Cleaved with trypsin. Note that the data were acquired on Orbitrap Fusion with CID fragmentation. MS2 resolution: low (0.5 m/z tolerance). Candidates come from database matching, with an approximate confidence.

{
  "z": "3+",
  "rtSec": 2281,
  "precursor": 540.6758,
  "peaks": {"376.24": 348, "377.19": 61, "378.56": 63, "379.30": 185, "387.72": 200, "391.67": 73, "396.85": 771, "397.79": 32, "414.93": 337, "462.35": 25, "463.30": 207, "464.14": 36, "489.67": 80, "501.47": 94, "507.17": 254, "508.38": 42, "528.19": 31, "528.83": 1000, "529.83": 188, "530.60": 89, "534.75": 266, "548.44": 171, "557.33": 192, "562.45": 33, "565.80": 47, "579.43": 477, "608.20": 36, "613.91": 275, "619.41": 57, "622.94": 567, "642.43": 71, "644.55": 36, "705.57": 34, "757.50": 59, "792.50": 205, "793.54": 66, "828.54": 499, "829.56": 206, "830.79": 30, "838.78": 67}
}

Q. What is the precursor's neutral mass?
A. It is 1619.006 Da, since (m/z − 1.00728) × 3 gives that value.

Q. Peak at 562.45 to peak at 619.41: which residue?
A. A difference of 56.96 is observed; it matches glycine (G), residue mass 57.02.

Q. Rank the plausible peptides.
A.
1) (tmt)-SVLIPVYGVSK(tmt), very strong

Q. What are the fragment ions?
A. 622.94 -> b10²⁺ | 579.43 -> b9²⁺ | 376.24 -> y1 | 613.91 -> b10-H2O²⁺ | 534.75 -> parent-H2O³⁺ | 463.30 -> y2 | 501.47 -> b7²⁺ | 489.67 -> y7²⁺ | 391.67 -> y5²⁺ | 642.43 -> b4 | 377.19 -> y1 iso1 | 619.41 -> y4 | 464.14 -> y2 iso1 | 562.45 -> y3

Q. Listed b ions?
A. b4, b7, b9 and b10.

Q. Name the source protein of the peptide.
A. Rho-related BTB domain-containing protein 3 (RHOBTB3, O94955), residues 458 to 468.

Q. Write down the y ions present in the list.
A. y1, y2, y3, y4, y5 and y7.